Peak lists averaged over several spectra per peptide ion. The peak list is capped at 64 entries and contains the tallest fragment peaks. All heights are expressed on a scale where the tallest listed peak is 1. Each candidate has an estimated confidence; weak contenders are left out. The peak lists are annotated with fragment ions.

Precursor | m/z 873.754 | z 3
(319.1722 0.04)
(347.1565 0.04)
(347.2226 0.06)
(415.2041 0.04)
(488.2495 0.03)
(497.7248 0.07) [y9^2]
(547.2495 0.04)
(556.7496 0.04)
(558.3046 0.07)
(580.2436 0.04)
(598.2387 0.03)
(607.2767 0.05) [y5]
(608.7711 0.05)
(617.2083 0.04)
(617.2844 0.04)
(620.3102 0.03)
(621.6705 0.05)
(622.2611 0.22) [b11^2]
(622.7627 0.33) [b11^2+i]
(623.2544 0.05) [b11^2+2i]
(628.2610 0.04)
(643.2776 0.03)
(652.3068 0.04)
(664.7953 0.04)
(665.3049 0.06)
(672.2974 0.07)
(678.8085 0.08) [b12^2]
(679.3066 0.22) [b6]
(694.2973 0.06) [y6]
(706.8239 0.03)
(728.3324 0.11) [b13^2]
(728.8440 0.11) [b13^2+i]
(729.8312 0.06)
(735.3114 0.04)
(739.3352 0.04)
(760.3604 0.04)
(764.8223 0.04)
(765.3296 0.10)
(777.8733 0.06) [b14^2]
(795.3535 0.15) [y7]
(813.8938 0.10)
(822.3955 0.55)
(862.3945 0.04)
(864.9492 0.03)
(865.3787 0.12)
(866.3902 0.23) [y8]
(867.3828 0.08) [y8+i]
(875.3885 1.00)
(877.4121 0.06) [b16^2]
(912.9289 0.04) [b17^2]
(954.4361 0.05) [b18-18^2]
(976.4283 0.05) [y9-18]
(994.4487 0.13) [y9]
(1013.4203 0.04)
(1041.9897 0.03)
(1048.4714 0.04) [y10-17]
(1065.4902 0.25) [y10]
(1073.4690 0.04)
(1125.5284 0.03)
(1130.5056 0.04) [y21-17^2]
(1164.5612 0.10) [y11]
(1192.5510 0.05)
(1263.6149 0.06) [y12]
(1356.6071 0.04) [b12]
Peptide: LDNAHQEYSNAIVVAQATSNQMSK
Match confidence: high, 90%
Runners-up: none
Modified residues: none
Elemental formula: C109H175N33O40S
Order not shown by the fragments: L1-Q6, E7-A11, N20-K24

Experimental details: Taxonomy: Zea mays. The peptide ions were fragmented by CID.